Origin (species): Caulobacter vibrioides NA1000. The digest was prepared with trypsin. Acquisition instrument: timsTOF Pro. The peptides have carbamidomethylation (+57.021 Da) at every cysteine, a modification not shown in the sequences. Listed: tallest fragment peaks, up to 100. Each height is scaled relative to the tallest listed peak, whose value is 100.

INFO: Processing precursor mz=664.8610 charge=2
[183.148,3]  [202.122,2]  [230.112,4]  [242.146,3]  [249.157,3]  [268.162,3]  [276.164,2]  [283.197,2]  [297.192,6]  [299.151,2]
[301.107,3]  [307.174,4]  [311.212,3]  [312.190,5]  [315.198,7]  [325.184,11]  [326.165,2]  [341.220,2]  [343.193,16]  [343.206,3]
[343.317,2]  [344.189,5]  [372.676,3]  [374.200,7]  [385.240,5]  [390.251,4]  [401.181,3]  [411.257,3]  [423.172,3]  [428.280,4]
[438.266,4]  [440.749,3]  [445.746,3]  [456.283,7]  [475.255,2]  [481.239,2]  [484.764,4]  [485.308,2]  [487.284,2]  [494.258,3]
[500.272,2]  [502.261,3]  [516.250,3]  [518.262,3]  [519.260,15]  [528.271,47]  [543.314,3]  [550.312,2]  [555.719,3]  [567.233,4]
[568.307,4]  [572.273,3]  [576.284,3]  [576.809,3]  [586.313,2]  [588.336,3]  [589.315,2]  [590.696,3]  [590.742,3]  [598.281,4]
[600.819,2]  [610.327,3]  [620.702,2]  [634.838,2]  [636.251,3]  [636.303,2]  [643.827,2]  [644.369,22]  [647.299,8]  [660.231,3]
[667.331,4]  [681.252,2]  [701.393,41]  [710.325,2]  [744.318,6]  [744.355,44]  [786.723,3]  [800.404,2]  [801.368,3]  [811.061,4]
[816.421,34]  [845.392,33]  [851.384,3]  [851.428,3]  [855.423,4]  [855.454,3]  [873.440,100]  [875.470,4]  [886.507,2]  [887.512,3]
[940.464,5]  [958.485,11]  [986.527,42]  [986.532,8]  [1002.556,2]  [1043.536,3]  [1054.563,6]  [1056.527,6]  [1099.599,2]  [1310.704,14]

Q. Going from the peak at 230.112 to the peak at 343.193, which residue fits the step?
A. A residue mass of 113.084, that of leucine or isoleucine (L/I), matches the observed gap of 113.081.

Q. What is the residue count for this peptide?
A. The peptide has 14 residues.

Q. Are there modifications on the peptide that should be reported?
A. No, nothing to report.

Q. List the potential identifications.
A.
1. GATLIGDGPSALTR, very high, 99%

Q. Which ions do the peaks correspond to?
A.
- a(3), 202.12
- b(3), 230.11
- y(2), 276.16
- b(4)-H2O, 325.18
- b(4), 343.19
- internal TLIG, 385.24
- b(5)-H2O, 438.27
- b(5), 456.28
- y(10)-H2O++, 484.76
- y(11)++, 550.31
- b(7)-H2O, 610.33
- y(6), 644.37
- b(8)-H2O, 667.33
- y(7), 701.39
- y(8), 816.42
- b(10)-H2O, 851.43
- y(9)-H2O, 855.42
- y(9), 873.44
- b(11), 940.46
- y(10), 986.53
- y(11), 1099.60

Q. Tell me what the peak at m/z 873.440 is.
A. The ion at m/z 873.440 is y(9), corresponding to the last 9 residues (GDGPSALTR), charge 1+.

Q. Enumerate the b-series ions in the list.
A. b3, b4, b5 and b11.

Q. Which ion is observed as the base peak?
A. The annotation at m/z 873.440 is y(9), which stands for the last 9 residues (GDGPSALTR), charge 1+.

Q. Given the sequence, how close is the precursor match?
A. The m/z should be 664.8621 in theory, so the error is -1.6 ppm.